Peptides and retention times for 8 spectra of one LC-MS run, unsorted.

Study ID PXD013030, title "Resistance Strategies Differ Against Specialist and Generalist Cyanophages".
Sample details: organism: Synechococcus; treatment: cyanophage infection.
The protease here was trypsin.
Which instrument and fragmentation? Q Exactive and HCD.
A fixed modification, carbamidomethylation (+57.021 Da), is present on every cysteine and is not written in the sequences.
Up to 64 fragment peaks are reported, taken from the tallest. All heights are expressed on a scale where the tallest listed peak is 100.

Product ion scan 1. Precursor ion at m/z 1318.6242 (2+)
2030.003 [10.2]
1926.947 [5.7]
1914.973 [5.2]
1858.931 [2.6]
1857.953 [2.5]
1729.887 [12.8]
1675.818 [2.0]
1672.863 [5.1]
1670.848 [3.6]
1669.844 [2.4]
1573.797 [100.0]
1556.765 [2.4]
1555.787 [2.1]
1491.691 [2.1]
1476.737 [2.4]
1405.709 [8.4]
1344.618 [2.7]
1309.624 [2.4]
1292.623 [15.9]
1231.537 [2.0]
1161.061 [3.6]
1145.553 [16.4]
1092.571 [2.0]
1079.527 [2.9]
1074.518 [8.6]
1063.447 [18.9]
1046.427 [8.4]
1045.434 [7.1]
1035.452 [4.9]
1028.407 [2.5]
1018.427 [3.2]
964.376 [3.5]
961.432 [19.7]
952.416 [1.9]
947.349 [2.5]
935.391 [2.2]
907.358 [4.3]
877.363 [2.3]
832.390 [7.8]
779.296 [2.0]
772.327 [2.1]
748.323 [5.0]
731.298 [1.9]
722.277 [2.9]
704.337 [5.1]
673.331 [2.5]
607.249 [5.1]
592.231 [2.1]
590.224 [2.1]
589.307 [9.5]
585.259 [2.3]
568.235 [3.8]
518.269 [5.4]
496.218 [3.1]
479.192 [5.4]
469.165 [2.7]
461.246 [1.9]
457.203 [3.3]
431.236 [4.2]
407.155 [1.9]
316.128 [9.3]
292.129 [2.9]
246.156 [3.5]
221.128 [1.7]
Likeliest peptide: WEYQN[Deamidated]GQGVPALFAIEQDASGQAR
Estimated probability: 0.99
Peak identities: {"y2": 246.156, "internal YQ": 292.129, "b2": 316.128, "internal YQN[Deamidated]": 407.155, "y4": 431.236, "b3": 479.192, "y5": 518.269, "y6": 589.307, "b4-NH3": 590.224, "b4": 607.249, "y7": 704.337, "b5": 722.277, "b6": 779.296, "y8": 832.390, "b7": 907.358, "b8-NH3": 947.349, "y9": 961.432, "b8": 964.376, "a9": 1035.452, "b9-H2O": 1045.434, "b9-NH3": 1046.427, "b9": 1063.447, "y10": 1074.518, "y21++": 1079.527, "y11": 1145.553, "y22++": 1161.061, "b11": 1231.537, "y12": 1292.623, "p-H2O++": 1309.624, "b12": 1344.618, "y13": 1405.709, "y14": 1476.737, "b13": 1491.691, "y15-H2O": 1555.787, "y15-NH3": 1556.765, "y15": 1573.797, "y16": 1672.863, "b15": 1675.818, "y17": 1729.887, "y18": 1857.953, "y19": 1914.973, "y20": 2030.003}
Recorded at 215.1 min

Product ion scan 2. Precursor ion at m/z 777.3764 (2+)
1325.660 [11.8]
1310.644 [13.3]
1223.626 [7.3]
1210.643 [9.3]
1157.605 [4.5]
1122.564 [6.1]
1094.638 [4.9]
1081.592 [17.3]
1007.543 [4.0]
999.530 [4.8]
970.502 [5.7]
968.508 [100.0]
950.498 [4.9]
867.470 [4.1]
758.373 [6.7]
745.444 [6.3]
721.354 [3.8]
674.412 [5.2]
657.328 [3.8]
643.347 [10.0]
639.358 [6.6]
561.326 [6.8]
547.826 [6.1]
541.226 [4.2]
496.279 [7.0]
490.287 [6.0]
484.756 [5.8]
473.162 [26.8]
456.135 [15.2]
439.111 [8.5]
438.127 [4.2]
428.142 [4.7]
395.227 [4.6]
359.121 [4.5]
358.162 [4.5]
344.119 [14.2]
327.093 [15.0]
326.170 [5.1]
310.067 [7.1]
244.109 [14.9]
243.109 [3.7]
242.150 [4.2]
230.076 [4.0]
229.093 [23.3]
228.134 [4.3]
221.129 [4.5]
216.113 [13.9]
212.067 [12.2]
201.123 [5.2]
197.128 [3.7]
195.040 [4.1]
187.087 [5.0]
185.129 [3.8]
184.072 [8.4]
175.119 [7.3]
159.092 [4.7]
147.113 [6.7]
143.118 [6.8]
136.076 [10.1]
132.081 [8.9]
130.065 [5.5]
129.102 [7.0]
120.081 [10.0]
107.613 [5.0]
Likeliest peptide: NNDELPLDFTFTK
Estimated probability: 0.99
Peak identities: {"immonium F": 120.081, "y1-H2O": 129.102, "y1": 147.113, "b2-NH3": 212.067, "b2": 229.093, "internal ND": 230.076, "internal PLD": 326.170, "b3-NH3": 327.093, "b3": 344.119, "internal DEL": 358.162, "internal NDE": 359.121, "y3": 395.227, "b4-NH3": 456.135, "b4": 473.162, "y8++": 484.756, "y4": 496.279, "y5": 643.347, "internal PLDFTF": 721.354, "y6": 758.373, "y8-H2O": 950.498, "y8": 968.508, "y9": 1081.592, "y10": 1210.643, "y11": 1325.660}
Recorded at 188.5 min

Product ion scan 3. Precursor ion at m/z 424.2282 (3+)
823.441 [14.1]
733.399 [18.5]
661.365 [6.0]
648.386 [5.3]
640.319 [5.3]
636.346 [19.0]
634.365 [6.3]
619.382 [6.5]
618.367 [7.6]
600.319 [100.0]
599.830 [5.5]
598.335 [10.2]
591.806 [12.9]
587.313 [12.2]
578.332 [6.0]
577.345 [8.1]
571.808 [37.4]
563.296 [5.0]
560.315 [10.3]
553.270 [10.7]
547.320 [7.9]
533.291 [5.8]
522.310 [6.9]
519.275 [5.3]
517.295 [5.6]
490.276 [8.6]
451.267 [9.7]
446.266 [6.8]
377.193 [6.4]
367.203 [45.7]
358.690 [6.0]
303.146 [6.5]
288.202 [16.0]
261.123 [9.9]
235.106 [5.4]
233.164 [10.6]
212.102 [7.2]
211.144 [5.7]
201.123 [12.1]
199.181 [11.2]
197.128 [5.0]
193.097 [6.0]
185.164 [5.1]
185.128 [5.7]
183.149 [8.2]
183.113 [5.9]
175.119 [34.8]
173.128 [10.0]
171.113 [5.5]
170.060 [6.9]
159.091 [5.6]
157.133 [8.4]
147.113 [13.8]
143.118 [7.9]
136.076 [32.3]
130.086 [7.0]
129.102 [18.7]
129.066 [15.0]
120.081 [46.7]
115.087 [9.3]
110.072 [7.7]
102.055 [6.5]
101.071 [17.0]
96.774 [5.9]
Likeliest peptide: AGYRPQFYIR
Estimated probability: 0.99
Peak identities: {"a2": 101.071, "immonium F": 120.081, "b2": 129.066, "immonium Y": 136.076, "y1": 175.119, "y2": 288.202, "internal GYR": 377.193, "y3": 451.267, "y7++": 490.276, "y8-NH3++": 563.296, "y8++": 571.808, "y9-NH3++": 591.806, "y4": 598.335, "y9++": 600.319, "y6": 823.441}
Recorded at 118.6 min

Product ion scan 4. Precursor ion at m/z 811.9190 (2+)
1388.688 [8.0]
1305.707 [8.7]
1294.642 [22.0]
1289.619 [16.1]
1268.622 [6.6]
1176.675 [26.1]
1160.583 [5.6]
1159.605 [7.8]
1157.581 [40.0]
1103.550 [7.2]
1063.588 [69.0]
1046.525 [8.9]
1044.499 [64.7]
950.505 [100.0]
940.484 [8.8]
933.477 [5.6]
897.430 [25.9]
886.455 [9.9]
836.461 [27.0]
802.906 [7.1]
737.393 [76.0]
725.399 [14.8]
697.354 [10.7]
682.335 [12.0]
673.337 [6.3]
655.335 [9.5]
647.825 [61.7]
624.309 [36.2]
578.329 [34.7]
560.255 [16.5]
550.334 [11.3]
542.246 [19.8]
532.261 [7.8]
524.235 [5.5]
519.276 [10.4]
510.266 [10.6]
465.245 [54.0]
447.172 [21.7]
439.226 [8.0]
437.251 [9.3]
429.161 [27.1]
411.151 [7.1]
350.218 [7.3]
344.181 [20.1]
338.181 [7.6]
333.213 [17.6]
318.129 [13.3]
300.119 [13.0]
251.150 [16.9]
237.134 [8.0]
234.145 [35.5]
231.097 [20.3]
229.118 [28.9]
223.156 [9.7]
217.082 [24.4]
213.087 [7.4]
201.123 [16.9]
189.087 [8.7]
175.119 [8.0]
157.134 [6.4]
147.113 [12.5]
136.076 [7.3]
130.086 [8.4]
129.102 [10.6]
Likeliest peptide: SETELLNVINATYR
Estimated probability: 0.99
Peak identities: {"immonium Y": 136.076, "y1": 175.119, "a2": 189.087, "internal ET-H2O": 213.087, "b2": 217.082, "internal ET": 231.097, "b3-H2O": 300.119, "b3": 318.129, "y2": 338.181, "internal TEL": 344.181, "b4-H2O": 429.161, "y3": 439.226, "b4": 447.172, "y4": 510.266, "a5": 532.261, "b5-H2O": 542.246, "b5": 560.255, "y5": 624.309, "b6-H2O": 655.335, "b6": 673.337, "y6": 737.393, "y7": 836.461, "b8": 886.455, "y8-NH3": 933.477, "y8": 950.505, "y9": 1063.588, "y10": 1176.675, "y11": 1305.707}
Recorded at 188.7 min

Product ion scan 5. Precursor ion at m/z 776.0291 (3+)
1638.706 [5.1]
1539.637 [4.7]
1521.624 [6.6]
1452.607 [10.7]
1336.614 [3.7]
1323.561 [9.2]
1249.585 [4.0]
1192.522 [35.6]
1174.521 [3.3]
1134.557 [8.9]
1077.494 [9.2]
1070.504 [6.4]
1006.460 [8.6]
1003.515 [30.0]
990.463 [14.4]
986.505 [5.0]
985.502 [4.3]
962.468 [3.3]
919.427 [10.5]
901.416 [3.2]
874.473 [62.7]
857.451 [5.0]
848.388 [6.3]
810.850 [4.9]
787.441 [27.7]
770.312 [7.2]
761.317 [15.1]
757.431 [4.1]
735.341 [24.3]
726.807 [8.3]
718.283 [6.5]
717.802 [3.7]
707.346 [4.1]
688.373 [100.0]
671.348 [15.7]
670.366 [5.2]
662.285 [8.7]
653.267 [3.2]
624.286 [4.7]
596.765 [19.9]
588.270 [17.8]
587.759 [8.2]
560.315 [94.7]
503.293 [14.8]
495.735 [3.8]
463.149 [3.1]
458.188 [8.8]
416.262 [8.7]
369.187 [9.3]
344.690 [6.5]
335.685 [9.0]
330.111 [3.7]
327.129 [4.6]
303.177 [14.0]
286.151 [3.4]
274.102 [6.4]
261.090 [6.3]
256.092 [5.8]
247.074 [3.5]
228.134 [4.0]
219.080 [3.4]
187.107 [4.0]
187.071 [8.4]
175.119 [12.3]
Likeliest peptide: ADSASRFPSASDMESVQGSIQR
Estimated probability: 0.99
Peak identities: {"y1": 175.119, "b2": 187.071, "internal SV": 187.107, "internal DM-CO": 219.080, "internal VQ": 228.134, "internal DM": 247.074, "b3-H2O": 256.092, "internal ME": 261.090, "b3": 274.102, "y2-NH3": 286.151, "y2": 303.177, "b4-H2O": 327.129, "y6-H2O++": 335.685, "y6++": 344.690, "y3": 416.262, "internal PSASD": 458.188, "internal SDME": 463.149, "b10++": 495.735, "y4": 503.293, "y5": 560.315, "b12-H2O++": 587.759, "b6": 588.270, "b12++": 596.765, "b13++": 662.285, "y6-H2O": 670.366, "y6-NH3": 671.348, "y6": 688.373, "a7": 707.346, "b14-H2O++": 717.802, "b14++": 726.807, "b7": 735.341, "b15-H2O++": 761.317, "y7": 787.441, "b16-H2O++": 810.850, "y8-NH3": 857.451, "y8": 874.473, "b9-H2O": 901.416, "b9": 919.427, "a10": 962.468, "y9-H2O": 985.502, "y9-H2O isotope": 986.505, "b10": 990.463, "y9": 1003.515, "y20++": 1070.504, "b11": 1077.494, "y10": 1134.557, "b12-H2O": 1174.521, "b12": 1192.522, "y11": 1249.585, "b13": 1323.561, "y12": 1336.614, "b14": 1452.607, "b15-H2O": 1521.624, "b15": 1539.637, "b16": 1638.706}
Recorded at 138.8 min

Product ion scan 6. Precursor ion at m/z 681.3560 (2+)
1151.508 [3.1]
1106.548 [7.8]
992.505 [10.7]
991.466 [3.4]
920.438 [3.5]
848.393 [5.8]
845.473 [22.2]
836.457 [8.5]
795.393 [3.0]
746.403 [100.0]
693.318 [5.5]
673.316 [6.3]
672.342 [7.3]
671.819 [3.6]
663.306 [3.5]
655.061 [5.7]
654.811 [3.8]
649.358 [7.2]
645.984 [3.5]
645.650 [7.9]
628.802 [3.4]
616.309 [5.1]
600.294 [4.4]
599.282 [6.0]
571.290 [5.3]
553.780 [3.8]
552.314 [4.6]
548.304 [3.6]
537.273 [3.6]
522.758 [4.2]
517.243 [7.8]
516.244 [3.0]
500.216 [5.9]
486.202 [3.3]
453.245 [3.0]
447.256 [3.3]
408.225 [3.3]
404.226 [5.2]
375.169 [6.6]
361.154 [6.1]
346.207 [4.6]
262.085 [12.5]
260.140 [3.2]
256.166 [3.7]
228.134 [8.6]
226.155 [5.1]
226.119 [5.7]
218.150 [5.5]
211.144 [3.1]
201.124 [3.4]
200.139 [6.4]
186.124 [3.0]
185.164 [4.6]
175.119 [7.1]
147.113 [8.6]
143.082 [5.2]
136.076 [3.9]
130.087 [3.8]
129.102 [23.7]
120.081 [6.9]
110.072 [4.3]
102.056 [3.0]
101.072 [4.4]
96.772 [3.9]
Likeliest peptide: AALNM[Oxidation]VPTTTGAAK
Estimated probability: 0.99
Peak identities: {"y1-H2O": 129.102, "y1-NH3": 130.087, "b2": 143.082, "y1": 147.113, "y2-H2O": 200.139, "y2-NH3": 201.124, "y2": 218.150, "internal LN": 228.134, "b3": 256.166, "internal NM[Oxidation]": 262.085, "y4": 346.207, "internal NM[Oxidation]V": 361.154, "internal LNM[Oxidation]": 375.169, "y5": 447.256, "b5-CH4SO": 453.245, "b5-NH3": 500.216, "b5": 517.243, "y6": 548.304, "b6-CH4SO": 552.314, "y11++": 553.780, "b6-NH3": 599.282, "b6": 616.309, "y7": 649.358, "y8": 746.403, "y9": 845.473, "y10": 992.505, "y11": 1106.548}
Recorded at 87.8 min

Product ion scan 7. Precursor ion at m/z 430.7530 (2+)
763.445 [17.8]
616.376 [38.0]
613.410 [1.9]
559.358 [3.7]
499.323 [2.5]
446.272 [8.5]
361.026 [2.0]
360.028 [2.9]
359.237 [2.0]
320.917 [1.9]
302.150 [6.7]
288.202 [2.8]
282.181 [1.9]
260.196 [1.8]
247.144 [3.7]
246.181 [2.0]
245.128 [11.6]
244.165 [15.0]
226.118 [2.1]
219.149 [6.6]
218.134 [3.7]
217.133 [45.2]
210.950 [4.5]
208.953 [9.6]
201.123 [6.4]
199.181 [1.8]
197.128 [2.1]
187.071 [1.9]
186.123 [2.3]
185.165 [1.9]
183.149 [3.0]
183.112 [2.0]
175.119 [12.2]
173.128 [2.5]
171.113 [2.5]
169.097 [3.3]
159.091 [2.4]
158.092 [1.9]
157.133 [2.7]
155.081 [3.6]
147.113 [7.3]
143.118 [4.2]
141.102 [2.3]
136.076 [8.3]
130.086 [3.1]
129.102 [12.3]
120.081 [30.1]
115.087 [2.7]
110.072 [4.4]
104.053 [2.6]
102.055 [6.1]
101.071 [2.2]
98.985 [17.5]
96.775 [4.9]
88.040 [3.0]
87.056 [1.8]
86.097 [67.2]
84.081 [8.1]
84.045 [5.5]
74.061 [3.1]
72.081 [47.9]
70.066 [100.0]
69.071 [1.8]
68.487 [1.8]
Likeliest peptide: PFGLSALR
Estimated probability: 0.99
Peak identities: {"immonium P": 70.066, "immonium L/I": 86.097, "immonium F": 120.081, "internal GL-CO": 143.118, "y1-NH3": 158.092, "internal GL": 171.113, "internal LS-CO": 173.128, "y1": 175.119, "internal LS-H2O": 183.112, "internal LS": 201.123, "a2": 217.133, "b2": 245.128, "y2": 288.202, "b3": 302.150, "y3": 359.237, "y4": 446.272, "y5": 559.358, "y6": 616.376, "y7": 763.445}
Recorded at 145.0 min

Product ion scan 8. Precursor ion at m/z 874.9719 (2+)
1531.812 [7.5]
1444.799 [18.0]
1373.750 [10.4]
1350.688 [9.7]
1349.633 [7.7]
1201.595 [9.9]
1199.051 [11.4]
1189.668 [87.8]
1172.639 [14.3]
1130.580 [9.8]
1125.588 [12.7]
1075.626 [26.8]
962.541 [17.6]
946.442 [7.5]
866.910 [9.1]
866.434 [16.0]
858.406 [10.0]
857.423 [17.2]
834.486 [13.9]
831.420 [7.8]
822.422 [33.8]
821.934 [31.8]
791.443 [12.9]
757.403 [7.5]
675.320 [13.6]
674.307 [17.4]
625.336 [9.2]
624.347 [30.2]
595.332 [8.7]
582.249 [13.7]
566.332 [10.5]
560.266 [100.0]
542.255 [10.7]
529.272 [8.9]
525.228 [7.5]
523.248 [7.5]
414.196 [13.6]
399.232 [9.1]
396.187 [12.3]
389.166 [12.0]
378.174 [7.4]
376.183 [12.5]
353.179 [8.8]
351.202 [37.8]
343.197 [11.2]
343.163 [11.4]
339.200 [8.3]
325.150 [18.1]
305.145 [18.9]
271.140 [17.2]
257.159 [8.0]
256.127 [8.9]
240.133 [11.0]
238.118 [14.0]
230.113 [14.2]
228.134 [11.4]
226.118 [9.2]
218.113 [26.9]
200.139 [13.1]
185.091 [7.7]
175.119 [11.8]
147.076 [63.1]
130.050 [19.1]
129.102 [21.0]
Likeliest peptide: AAQKPQPLQLNPSASAQ
Estimated probability: 0.99
Peak identities: {"y1-NH3": 130.050, "y1": 147.076, "internal PS": 185.091, "internal LN-CO": 200.139, "y2": 218.113, "internal PQ": 226.118, "internal LN": 228.134, "internal ASA": 230.113, "internal PSA-H2O": 238.118, "internal PSA": 256.127, "internal QK": 257.159, "b3": 271.140, "y3": 305.145, "internal QPL": 339.200, "internal PSAS": 343.163, "y4": 376.183, "b4": 399.232, "internal PSASA": 414.196, "y6-H2O": 542.255, "y6": 560.266, "internal PLQLN": 566.332, "b11++": 595.332, "b6": 624.347, "y7": 674.307, "b15-H2O++": 757.403, "b8": 834.486, "b9": 962.541, "b10": 1075.626, "y11": 1125.588, "b11-NH3": 1172.639, "b11": 1189.668, "y13": 1350.688, "b13": 1373.750, "b14": 1444.799, "b15": 1531.812}
Recorded at 107.2 min